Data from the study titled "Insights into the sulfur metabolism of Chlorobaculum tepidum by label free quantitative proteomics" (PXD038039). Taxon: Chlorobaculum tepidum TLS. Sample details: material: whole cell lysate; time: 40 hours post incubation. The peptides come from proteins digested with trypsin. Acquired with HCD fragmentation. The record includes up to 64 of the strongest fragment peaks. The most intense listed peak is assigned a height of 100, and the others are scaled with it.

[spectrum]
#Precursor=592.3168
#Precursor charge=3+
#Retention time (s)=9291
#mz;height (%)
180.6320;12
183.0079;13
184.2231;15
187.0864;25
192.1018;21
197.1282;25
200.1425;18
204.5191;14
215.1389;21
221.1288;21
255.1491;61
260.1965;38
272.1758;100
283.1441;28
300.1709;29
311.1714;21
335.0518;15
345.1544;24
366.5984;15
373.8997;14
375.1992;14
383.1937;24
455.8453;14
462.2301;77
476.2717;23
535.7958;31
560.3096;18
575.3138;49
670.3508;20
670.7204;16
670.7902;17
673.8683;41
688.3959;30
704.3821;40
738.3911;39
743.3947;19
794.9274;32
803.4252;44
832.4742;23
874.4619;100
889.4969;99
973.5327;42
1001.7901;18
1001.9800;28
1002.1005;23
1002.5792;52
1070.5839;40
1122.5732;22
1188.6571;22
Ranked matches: {"WLESAWIGKIDSEIK": "confident"}
Monoisotopic mass: 1773.9301 Da; Bond coverage: 10 of 14; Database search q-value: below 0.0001; Protein match: Outer membrane lipoprotein BamD-like domain-containing protein (CT0017, Q8KGF1); Organism: Chlorobaculum tepidum; Order taken from the database: S4-A5, I10-D11, S12-E13, I14-K15
Peaks accounted for: 260.1965: y2 | 272.1758: a2 | 300.1709: b2 | 345.1544: internal-SAW | 476.2717: y4 | 673.8683: y12++ | 704.3821: y6 | 738.3911: y13++ | 794.9274: y14++ | 832.4742: y7 | 889.4969: y8 | 1002.5792: y9 | 1188.6571: y10